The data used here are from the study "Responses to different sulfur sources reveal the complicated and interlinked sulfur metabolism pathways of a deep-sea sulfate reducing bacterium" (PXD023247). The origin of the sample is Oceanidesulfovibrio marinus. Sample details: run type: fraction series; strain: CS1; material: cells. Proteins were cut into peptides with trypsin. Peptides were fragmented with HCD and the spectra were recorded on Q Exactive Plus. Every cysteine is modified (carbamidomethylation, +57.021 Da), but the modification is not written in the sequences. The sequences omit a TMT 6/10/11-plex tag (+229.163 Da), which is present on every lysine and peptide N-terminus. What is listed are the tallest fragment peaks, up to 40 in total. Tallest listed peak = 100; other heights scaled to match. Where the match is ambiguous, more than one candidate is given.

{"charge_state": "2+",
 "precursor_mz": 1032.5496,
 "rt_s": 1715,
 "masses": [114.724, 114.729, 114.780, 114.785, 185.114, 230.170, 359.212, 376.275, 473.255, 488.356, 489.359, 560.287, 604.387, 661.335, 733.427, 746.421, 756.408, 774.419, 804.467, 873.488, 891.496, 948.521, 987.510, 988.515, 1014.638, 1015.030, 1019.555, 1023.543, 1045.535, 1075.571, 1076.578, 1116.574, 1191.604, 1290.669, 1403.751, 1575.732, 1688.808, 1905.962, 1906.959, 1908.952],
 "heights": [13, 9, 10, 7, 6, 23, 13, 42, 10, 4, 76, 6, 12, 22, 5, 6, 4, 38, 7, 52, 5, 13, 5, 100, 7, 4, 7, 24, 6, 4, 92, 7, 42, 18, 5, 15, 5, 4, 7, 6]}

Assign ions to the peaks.
988.515 (b7); 1076.578 (y9); 489.359 (y2); 873.488 (b6); 1191.604 (y10); 376.275 (y1); 774.419 (b5); 1023.543 (prec-18^2); 230.170 (whole tag); 661.335 (b4); 1290.669 (y11); 1575.732 (b14); 359.212 (b1); 948.521 (y7); 604.387 (y3); 473.255 (b2); 804.467 (y5); 1019.555 (y8); 1116.574 (b9); 560.287 (b3); 746.421 (a5); 1045.535 (b8); 733.427 (y4); 1403.751 (y12); 891.496 (y6); 1688.808 (b15); 756.408 (b5-18)

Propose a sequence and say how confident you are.
ENSTIVDGAGSAEDIK
Reliability: 99%

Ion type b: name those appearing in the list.
b1, b2, b3, b4, b5, b6, b7, b8, b9, b14 and b15.

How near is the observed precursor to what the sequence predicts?
Calculation gives m/z 1032.5467, hence an error of +2.8 ppm.

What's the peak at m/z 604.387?
Ion y3 is the peak at m/z 604.387: the last 3 residues (DIK), charge 1+.

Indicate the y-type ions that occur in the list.
y1, y2, y3, y4, y5, y6, y7, y8, y9, y10, y11 and y12.